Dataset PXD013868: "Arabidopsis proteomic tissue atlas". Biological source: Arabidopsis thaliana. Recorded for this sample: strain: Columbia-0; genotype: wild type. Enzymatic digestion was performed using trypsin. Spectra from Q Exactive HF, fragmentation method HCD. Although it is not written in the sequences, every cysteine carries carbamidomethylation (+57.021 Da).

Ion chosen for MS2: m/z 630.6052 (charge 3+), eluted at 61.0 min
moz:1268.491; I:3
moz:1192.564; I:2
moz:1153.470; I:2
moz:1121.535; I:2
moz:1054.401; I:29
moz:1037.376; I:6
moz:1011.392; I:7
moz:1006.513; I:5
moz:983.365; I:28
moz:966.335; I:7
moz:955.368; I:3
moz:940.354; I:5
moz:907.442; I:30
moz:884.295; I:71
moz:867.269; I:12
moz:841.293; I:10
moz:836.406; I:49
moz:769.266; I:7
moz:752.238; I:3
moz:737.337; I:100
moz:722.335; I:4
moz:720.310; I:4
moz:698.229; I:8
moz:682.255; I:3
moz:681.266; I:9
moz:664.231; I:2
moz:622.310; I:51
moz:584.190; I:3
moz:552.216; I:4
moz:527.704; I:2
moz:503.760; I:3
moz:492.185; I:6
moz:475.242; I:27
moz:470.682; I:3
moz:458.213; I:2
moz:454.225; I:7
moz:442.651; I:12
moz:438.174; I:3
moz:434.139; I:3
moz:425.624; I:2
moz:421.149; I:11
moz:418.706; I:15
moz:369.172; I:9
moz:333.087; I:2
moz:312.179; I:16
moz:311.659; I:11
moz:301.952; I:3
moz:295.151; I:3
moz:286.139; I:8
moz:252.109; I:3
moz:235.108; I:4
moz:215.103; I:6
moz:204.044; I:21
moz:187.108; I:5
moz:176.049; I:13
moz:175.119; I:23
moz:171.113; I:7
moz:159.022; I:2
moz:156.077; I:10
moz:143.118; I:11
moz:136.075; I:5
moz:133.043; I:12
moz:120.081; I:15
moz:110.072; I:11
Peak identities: y1 +R = 175.119 | y2 +H = 312.179 | y3 +Y = 475.242 | y4 +F = 622.310 | y4^2+ = 311.659 | y5 +D = 737.337 | y5^2+ = 369.172 | y6 +V = 836.406 | y6^2+ = 418.706 | y7 +A = 907.442 | y7^2+ = 454.225 | y8 +V = 1006.513 | y8^2+ = 503.760 | y9 +D = 1121.535 | y10 +A = 1192.564 | y12^2+ +HN = 722.335 | b1 +(carb)-C = 204.044 | b2 +E = 333.087 | b4 +NH = 584.190 | b5 +N = 698.229 | b6 +A = 769.266 | b7 +D = 884.295 | b7^2+ = 442.651 | b8 +V = 983.365 | b8^2+ = 492.185 | b9 +A = 1054.401 | b9^2+ = 527.704 | b10 +V = 1153.470 | b11 +D = 1268.491 | y2-NH3 = 295.151 | y3-NH3 = 458.213 | y5-NH3 = 720.310 | b6-NH3 = 752.238 | b7-NH3 = 867.269 | b7-NH3^2+ = 434.139 | b8-NH3 = 966.335 | b9-NH3 = 1037.376 | a1 = 176.049 | a8 = 955.368 | internal VA-CO = 143.118 | internal VA = 171.113 | internal DV-CO = 187.108 | internal DV = 215.103 | internal NH = 252.109 | internal ADV = 286.139 | internal HNAD = 438.174 | immonium H = 110.072 | immonium F = 120.081 | immonium C(cam) = 133.043 | immonium Y = 136.075
Peptide candidates:
1. (carb)-CENHNADVAVDFYHR (prob. 90%)
Mass error: +1.4 ppm
Share of listed intensity explained: 90%
Cleavages seen: 14 of 14
Observed mass: 1888.794 Da